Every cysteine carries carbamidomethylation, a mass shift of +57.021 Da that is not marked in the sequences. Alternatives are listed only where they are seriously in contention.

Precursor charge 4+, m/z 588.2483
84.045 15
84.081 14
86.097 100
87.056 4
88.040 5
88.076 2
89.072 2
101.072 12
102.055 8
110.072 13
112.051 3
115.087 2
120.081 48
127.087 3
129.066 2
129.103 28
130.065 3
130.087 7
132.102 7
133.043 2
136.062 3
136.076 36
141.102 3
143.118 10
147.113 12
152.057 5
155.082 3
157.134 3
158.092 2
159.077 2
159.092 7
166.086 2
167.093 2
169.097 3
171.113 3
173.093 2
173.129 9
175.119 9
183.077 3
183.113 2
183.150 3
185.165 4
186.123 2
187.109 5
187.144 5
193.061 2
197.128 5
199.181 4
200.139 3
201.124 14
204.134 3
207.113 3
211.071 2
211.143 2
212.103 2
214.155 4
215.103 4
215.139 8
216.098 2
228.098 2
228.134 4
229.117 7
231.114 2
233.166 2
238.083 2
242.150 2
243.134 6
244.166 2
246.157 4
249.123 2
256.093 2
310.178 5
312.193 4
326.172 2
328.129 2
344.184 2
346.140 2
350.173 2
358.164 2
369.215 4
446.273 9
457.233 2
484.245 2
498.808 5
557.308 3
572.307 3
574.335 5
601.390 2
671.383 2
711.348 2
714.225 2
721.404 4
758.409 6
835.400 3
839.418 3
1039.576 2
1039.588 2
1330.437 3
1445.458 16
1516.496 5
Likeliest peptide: SGTAHEYSSCPDDAIFQSLAR, carrying a calcium ion in place of two protons (+37.947 Da) at an undetermined site, probability 0.40; or something else, probability 0.60
Neutral mass: 2348.964 Da
Peak labels: 84.045 is imm. Q-NH3 | 86.097 is imm. L/I | 88.040 is imm. D | 101.072 is imm. Q | 110.072 is imm. H | 120.081 is imm. F | 133.043 is imm. C(cam) | 136.076 is imm. Y | 155.082 is int(TA-H2O) | 158.092 is y1-NH3+ | 159.077 is int(GT) | 173.093 is int(TA) | 173.129 is int(SL-CO) | 175.119 is y1+ | 183.113 is int(SL-H2O) | 201.124 is int(SL) | 216.098 is int(QS) | 228.098 is b3-H2O+ | 246.157 is y2+ | 446.273 is y4+ | 557.308 is y5-NH3+ | 574.335 is y5+ | 714.225 is b13-H2O++ | 721.404 is y6+ | 1330.437 is b12+ | 1445.458 is b13+ | 1516.496 is b14+

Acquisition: The analysed material came from Mus musculus. Experimental condition: strain: NOD; material: pancreatic islets. Proteolytic enzyme: trypsin. Acquisition instrument: timsTOF. Fragment peaks have been charge-reduced to 1+ wherever their charge could be determined.